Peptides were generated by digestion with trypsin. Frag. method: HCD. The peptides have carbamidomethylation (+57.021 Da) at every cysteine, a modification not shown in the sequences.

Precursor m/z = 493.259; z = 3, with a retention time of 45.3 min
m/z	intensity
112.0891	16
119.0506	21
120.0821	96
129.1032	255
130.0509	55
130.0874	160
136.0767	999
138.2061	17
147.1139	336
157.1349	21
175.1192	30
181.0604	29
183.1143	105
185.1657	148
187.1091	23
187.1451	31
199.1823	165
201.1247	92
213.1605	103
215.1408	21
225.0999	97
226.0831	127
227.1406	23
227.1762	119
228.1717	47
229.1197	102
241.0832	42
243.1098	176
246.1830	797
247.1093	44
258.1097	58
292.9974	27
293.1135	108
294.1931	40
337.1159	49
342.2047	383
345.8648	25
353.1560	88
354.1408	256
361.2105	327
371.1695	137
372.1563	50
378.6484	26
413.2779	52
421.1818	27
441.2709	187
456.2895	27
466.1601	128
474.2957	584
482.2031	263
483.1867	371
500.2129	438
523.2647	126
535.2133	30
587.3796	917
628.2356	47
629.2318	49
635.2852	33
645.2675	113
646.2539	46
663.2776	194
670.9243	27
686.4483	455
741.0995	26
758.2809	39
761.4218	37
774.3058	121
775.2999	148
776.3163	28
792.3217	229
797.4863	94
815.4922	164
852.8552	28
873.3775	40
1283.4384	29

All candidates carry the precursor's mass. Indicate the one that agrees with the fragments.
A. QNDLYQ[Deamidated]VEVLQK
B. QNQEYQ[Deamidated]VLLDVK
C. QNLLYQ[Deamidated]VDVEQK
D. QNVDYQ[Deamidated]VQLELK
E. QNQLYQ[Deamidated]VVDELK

The peptide is QNQEYQ[Deamidated]VLLDVK (B). The counts of b and y ions that match are 2 for A, 13 for B, 2 for C, 2 for D and 3 for E.

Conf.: high
Fragment annotation:
ion	m/z
y1-H2O	129.1032
y1-NH3	130.0874
Imm-Y	136.0767
y1	147.1139
internal VL-CO	185.1657
internal LL-CO	199.1823
internal Q[Deamidated]V-CO	201.1247
internal VL	213.1605
b2-H2O	225.0999
b2-NH3	226.0831
internal LL	227.1762
y2-H2O	228.1717
internal Q[Deamidated]V	229.1197
b2	243.1098
y2	246.1830
internal QE	258.1097
internal EY	293.1135
y5++	294.1931
internal Q[Deamidated]VL	342.2047
b3-H2O	353.1560
b3-NH3	354.1408
y3	361.2105
b3	371.1695
internal NQE	372.1563
internal VLLD	441.2709
y4-H2O	456.2895
y4	474.2957
b4-H2O	482.2031
b4-NH3	483.1867
b4	500.2129
y5	587.3796
a5	635.2852
b5-H2O	645.2675
b5-NH3	646.2539
b5	663.2776
y6	686.4483
b6-H2O	774.3058
b6-NH3	775.2999
b6	792.3217
y7-H2O	797.4863
y7	815.4922
b7-H2O	873.3775